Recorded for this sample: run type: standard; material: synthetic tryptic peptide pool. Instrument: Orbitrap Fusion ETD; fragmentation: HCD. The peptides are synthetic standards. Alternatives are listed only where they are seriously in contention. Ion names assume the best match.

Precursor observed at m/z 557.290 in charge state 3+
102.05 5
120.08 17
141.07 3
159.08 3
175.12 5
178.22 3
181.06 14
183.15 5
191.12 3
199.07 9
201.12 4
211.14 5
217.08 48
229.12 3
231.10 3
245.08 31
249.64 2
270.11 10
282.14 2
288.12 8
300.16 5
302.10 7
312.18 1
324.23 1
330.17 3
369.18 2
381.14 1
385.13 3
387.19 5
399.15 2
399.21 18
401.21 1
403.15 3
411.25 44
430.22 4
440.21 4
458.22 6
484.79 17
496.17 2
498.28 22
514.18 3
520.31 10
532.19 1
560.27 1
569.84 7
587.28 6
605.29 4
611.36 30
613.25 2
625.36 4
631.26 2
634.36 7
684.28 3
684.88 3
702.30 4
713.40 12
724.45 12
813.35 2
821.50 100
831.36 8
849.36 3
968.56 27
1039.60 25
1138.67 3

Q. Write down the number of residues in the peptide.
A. 15 amino acid residues.

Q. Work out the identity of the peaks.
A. 102.05 is imm(E), 120.08 is imm(F), 141.07 is int(GT-H2O), 159.08 is int(GT), 175.12 is y1, 183.15 is int(PL-CO), 201.12 is int(EV-CO), 211.14 is int(PL), 217.08 is a2, 229.12 is int(EV), 231.10 is int(TE), 245.08 is b2, 249.64 is y4²⁺, 270.11 is int(EGT-H2O), 282.14 is int(EVA-H2O), 288.12 is int(EGT), 300.16 is int(EVA), 302.10 is b3, 312.18 is y2, 324.23 is int(PLL), 330.17 is int(TEV), 385.13 is b4-H2O, 387.19 is int(GTEV), 399.21 is y3, 401.21 is int(TEVA), 403.15 is b4, 411.25 is y7²⁺, 484.79 is y8²⁺, 498.28 is y4, 514.18 is b5-H2O, 520.31 is y9²⁺, 532.19 is b5, 569.84 is y10²⁺, 611.36 is y5, 613.25 is b6-H2O, 625.36 is y11-H2O²⁺, 631.26 is b6, 634.36 is y11²⁺, 684.28 is b7-H2O, 684.88 is y12²⁺, 713.40 is y13²⁺, 724.45 is y6, 821.50 is y7, 831.36 is b8-H2O, 849.36 is b8, 968.56 is y8, 1039.60 is y9, 1138.67 is y10

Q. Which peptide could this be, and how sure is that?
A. DEGTEVAFPLLVSHR (confident)